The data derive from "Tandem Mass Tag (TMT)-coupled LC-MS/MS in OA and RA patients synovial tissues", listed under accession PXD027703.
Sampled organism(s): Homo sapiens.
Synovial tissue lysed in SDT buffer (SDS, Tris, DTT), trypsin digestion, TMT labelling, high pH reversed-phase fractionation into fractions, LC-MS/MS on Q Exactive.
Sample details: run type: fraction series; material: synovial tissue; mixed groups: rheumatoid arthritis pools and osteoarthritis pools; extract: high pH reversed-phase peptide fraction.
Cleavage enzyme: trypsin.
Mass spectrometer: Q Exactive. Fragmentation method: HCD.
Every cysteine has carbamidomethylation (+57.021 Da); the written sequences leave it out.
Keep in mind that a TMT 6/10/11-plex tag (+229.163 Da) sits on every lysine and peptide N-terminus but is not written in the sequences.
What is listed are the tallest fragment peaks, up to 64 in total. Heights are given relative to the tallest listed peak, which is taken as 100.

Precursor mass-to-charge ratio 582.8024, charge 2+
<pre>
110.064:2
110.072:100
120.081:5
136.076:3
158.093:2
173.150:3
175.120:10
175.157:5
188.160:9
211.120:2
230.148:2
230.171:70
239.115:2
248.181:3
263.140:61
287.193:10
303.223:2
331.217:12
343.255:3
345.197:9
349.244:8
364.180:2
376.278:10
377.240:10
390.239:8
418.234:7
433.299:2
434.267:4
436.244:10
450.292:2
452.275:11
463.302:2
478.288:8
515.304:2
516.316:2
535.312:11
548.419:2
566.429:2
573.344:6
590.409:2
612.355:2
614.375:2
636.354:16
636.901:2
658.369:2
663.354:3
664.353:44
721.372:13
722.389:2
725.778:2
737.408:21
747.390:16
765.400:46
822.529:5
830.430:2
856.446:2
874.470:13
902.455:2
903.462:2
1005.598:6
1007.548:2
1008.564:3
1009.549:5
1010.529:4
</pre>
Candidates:
- TFGETHPF: 98%
Mods: only the fixed ones
Matched intensity: 67%
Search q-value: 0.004
From protein: Leukotriene A-4 hydrolase (LTA4H, P09960)
Protein's organism: Homo sapiens
Precursor neutral mass: 1163.590 Da
Termini: one end was not made by the enzyme
Peak annotations: y2 263.140 | b1 331.217 | b2 478.288 | b3 535.312 | b4 664.353 | b5 765.400 | b6 902.455 | b5-H2O 747.390 | a1 303.223 | a2 450.292 | a4 636.354 | a5 737.408 | a6 874.470 | internal TH-CO 211.120 | internal TH 239.115 | H immonium 110.072 | F immonium 120.081 | intact tag 230.171